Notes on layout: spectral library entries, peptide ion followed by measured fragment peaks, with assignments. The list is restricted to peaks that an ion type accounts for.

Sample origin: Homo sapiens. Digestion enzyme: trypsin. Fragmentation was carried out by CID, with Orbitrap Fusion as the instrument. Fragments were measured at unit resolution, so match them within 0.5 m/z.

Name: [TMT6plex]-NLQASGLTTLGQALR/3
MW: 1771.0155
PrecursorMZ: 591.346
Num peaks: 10
288.3 183 y2
457.4 312 b7^2 or b2
487.1 185 y4 or y9^2
507.9 399 b8^2
544.3 999 y5
545.3 351 y5 iso1
615.0 207 b10^2
643.4 206 b11^2
657.3 364 y6
743.3 684 b5
Match confidence: 99%

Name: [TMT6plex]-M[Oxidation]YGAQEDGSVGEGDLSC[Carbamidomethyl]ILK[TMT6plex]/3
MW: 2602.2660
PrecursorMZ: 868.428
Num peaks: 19
376.3 466 y1
489.4 400 y2
490.6 138 y2 iso1
602.4 169 y3
603.4 74 y3 iso1
661.2 218 y10^2
710.7 80 y11^2
753.8 95 y12^2
762.3 276 y4
763.8 204 b13^2
796.1 108 b5
849.3 299 y5
878.2 233 b15^2
925.2 114 b6
992.4 106 b17-18^2
1058.2 322 b18^2
1114.9 999 b19^2
1283.3 302 b10
1284.3 250 b10 iso1
Match confidence: 99%

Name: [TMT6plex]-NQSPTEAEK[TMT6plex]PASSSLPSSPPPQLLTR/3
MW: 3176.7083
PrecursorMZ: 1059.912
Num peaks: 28
472.2 67 b2
559.4 112 b3
722.5 400 b9^2
806.2 142 b11^2 or y7-18
824.3 64 y7
849.9 75 b12^2
886.4 171 b6
893.3 132 b13^2
921.5 580 y8
928.0 381 b14-18^2
936.9 406 b14^2
993.4 699 b15^2
1008.3 102 y9
1009.4 73 y9 iso1
1129.5 161 b18^2
1146.9 100 y20^2
1192.3 999 y11
1193.3 304 y11 iso1
1305.5 98 y12
1310.0 166 y23^2
1353.8 179 y24^2
1392.6 93 y13
1443.6 82 b9
1502.7 60 b25^2
1566.8 102 y15
1567.8 68 y15 iso1
1735.0 316 y17
1736.0 120 y17 iso1
Match confidence: 99%